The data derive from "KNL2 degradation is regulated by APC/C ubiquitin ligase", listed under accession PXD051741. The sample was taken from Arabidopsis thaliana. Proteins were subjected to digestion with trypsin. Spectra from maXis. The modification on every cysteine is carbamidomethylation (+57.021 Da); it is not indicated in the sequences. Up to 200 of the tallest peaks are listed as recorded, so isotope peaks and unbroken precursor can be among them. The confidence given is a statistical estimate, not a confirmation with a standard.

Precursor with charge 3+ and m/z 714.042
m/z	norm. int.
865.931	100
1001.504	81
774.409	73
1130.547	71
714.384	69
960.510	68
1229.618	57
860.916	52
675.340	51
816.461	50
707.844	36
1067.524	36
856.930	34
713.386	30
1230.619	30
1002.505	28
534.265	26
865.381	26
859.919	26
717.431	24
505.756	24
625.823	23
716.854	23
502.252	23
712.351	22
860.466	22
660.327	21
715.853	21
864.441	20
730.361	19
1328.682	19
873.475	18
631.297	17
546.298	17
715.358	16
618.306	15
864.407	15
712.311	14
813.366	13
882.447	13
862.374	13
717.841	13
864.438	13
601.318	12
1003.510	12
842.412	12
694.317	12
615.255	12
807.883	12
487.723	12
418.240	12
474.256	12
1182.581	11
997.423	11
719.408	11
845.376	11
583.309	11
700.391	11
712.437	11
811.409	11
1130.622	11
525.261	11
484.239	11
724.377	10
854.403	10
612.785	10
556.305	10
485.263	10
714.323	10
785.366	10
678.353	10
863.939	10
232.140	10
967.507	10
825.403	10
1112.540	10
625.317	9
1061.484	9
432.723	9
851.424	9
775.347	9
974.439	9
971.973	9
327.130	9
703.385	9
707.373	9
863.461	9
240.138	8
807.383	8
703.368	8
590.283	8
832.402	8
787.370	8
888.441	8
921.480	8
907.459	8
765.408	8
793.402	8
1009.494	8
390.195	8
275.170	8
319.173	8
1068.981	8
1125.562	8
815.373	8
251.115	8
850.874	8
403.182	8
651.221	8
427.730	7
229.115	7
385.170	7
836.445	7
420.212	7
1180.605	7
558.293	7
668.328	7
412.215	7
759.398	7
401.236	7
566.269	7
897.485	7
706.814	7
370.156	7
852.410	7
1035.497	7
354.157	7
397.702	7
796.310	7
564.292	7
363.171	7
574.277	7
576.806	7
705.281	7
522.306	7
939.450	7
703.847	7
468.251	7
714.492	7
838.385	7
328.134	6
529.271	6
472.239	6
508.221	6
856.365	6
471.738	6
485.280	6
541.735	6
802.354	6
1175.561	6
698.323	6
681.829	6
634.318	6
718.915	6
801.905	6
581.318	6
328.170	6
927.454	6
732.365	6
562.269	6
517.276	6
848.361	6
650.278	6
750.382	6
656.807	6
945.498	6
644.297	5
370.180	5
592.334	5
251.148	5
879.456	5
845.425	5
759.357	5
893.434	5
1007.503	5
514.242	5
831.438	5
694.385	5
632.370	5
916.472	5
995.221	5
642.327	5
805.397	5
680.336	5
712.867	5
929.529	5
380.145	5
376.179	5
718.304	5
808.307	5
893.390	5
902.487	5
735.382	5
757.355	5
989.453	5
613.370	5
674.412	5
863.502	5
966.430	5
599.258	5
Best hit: LM(+15.99)LAHAASAQGISVVEQVSGR, confident, 98%
Modified residues: oxidation on M2 | Intensity explained: 19% | Backbone bonds with an ion: 13 of 20 | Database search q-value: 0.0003 | Order not shown by the fragments: L1-A7, G20-R21
Annotated peaks: {"232.140": "y(2)", "319.173": "y(3)", "418.240": "y(4)", "546.298": "y(5)", "675.340": "y(6)", "774.409": "y(7)", "873.475": "y(8)", "960.510": "y(9)", "1130.622": "y(11)", "724.377": "b(7)", "811.409": "b(8)", "882.447": "b(9)", "505.756": "b(10)^2", "1067.524": "b(11)", "534.265": "b(11)^2", "1180.605": "b(12)", "634.318": "b(13)^2", "529.271": "y(5)-NH3", "472.239": "y(9)-NH3^2", "735.382": "y(15)-H2O^2", "564.292": "b(5)-H2O", "793.402": "b(8)-H2O", "864.438": "b(9)-H2O", "432.723": "b(9)-H2O^2", "525.261": "b(11)-H2O^2", "625.317": "b(13)-H2O^2"}